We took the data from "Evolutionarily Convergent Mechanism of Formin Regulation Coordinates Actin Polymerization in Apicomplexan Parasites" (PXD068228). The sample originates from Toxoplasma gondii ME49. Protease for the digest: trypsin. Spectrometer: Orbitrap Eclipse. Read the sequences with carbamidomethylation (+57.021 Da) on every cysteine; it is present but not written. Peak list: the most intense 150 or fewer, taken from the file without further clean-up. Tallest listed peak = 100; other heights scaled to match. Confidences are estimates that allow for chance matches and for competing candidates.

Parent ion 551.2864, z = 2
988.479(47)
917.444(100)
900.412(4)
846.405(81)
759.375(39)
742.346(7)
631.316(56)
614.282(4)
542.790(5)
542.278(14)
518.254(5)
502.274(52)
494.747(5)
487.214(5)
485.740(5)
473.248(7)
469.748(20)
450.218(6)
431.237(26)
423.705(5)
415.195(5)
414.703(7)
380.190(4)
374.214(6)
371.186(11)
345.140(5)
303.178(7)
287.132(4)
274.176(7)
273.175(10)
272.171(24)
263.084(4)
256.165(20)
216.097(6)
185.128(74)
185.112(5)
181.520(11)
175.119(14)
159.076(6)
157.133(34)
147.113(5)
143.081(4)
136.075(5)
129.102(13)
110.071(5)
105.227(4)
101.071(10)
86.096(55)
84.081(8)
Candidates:
#1 IAASQEAGAGAR - very strong
Chemical formula: C44H76N16O17
Monoisotopic mass: 1100.5574 Da
Mass error: +0.7 ppm
Explained intensity: 83%
Cleavages seen: 10 of 11
Taxon: Toxoplasma gondii
Order not shown by the fragments: G10-A11
Assignments:
86.096: Imm-L/I
101.071: Imm-Q
143.081: internal-AA
157.133: a2
159.076: internal-AS
175.119: y1
185.128: b2
216.097: internal-SQ
256.165: b3
303.178: y3
345.140: internal-SQE
371.186: y8-H2O(2+)
374.214: y4
380.190: y8(2+)
414.703: y9-H2O(2+)
415.195: y9-NH3(2+)
423.705: y9(2+)
431.237: y5
450.218: y10-H2O(2+)
485.740: y11-H2O(2+)
494.747: y11(2+)
502.274: y6
542.278: precursor-H2O(2+)
631.316: y7
742.346: y8-NH3
759.375: y8
846.405: y9
900.412: y10-NH3
917.444: y10
988.479: y11